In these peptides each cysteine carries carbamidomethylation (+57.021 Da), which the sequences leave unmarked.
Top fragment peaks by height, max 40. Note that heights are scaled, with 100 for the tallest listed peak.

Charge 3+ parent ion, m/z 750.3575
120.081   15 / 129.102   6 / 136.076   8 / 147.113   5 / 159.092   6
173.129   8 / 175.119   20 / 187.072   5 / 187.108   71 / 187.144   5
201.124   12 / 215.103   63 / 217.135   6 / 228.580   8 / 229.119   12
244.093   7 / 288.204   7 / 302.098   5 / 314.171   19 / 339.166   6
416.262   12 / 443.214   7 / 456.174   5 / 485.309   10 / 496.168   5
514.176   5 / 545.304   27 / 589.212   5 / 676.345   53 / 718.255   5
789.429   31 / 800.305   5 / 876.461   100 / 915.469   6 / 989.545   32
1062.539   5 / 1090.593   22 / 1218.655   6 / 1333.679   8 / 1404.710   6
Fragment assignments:
y1 +R	175.119
y2 +L	288.204
y3 +Q	416.262
y4 +E	545.304
y5 +M	676.345
y6 +L	789.429
y7 +S	876.461
y8 +L	989.545
y9 +T	1090.593
y10 +Q	1218.655
y11 +D	1333.679
y12 +A	1404.710
b2 +DV	215.103
b3 +V	314.171
b4 +E	443.214
a2	187.108
internal LS-28	173.129
internal GE	187.072
internal LS	201.124
internal VE	229.119
internal DQ	244.093
internal EN(deam)G	302.098
Best match: DVVEN(deam)GETADQTLSLMEQLR
P(correct): 90%
PTMs: deamidation on N5
Elemental formula: C92H153N25O38S
Calculated mass: 2248.0529 Da
Precursor mass error: -1.0 ppm
Matched intensity: 82%
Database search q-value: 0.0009
Source protein: Glutamine--tRNA ligase (QARS1, P47897)
Residues: 206-225
Protein's organism: Homo sapiens
Observed mass: 2248.051 Da
Residues the ladder does not order: D1-V2, N5-T8

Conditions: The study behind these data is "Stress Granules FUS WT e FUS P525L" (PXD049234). The sample under study is from Homo sapiens. Experimental condition: material: stress granule immunoprecipitate; genotype: FUS P525L; treatment: anti-GFP pull-down (GFP-G3BP1); stress: sodium arsenite 0.5 mM. The proteins had been digested by trypsin. Instrument: Orbitrap Exploris 480; fragmentation: HCD.